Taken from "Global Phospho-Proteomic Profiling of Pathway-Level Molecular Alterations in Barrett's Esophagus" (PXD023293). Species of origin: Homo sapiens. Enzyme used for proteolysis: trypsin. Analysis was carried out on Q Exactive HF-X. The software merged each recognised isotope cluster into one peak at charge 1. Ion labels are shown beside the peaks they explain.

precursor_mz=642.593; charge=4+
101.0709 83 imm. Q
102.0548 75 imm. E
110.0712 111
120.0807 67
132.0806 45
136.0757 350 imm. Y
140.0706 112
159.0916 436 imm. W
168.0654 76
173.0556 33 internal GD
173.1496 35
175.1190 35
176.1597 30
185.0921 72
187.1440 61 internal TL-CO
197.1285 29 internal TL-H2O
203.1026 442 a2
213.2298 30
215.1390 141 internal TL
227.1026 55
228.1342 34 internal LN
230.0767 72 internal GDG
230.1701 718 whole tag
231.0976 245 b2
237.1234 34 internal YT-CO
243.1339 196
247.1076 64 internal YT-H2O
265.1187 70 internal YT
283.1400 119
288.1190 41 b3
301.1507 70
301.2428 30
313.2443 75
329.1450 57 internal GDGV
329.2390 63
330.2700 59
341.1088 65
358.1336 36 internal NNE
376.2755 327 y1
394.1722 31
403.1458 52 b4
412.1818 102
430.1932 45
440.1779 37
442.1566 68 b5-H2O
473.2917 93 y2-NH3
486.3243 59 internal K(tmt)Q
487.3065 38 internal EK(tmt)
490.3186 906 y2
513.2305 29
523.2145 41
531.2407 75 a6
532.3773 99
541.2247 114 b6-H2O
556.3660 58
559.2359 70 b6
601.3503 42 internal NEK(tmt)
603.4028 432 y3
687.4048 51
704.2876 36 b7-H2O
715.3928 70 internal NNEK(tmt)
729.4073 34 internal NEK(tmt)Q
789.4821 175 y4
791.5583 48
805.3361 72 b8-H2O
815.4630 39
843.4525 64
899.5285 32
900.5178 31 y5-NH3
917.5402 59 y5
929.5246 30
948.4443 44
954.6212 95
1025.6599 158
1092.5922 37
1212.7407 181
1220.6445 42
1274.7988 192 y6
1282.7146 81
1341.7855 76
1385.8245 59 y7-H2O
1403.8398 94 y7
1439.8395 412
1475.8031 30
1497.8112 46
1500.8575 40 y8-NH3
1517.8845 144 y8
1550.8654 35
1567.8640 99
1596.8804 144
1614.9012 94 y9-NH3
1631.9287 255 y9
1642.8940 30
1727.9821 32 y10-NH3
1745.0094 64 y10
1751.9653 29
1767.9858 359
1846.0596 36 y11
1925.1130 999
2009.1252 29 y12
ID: TEGDGVYTLNNEK(tmt)QWINK(tmt) [99%]
Formula: C108[13C]8H181N27[15N]2O36; Cleavages seen: 15 of 17; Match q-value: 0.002; Species: Homo sapiens; Order not fixed by the main ion series: T1-E2, G5-V6